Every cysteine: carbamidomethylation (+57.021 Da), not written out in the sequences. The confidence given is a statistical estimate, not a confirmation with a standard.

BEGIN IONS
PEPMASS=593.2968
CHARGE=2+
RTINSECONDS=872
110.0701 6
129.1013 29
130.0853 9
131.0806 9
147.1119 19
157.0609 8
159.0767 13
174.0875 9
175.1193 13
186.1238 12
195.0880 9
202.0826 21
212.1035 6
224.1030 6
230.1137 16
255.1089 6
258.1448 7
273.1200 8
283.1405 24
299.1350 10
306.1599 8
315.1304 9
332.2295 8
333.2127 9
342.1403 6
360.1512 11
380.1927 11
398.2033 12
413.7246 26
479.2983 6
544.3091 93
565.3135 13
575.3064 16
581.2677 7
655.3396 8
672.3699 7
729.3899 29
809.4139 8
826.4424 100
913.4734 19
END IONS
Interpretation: ASNSPGQPNSVK, 99%
Elemental formula: C48H80N16O19
Calculated mass: 1184.5786 Da
Precursor error: +0.4 ppm
Backbone bonds with an ion: 8 of 11
Taxon: Homo sapiens
Precursor neutral mass: 1184.579 Da
Stretches of unproven order: A1-S2, P8-N9, S10-V11
Peak labels:
ion	m/z
y1-H2O	129.1013
y1-NH3	130.0853
a2	131.0806
y1	147.1119
b2	159.0767
internal SN-CO	174.0875
internal SN	202.0826
internal PN	212.1035
b3-H2O	255.1089
b3	273.1200
internal PGQ	283.1405
internal NSP	299.1350
y3	333.2127
b4-H2O	342.1403
b4	360.1512
internal PGQP	380.1927
internal PNSV	398.2033
y8++	413.7246
y5	544.3091
internal PGQPNS	581.2677
y6-NH3	655.3396
y6	672.3699
y7	729.3899
y8-NH3	809.4139
y8	826.4424
y9	913.4734

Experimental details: The biological material was derived from Homo sapiens. Recorded for this sample: clinical group: histologically normal; time: adult; material: retina; extract: SDS-PAGE gel protein fractionation; method: gel fractionation, LTQ Orbitrap Elite; fraction: 20. How were the ions fragmented? By HCD.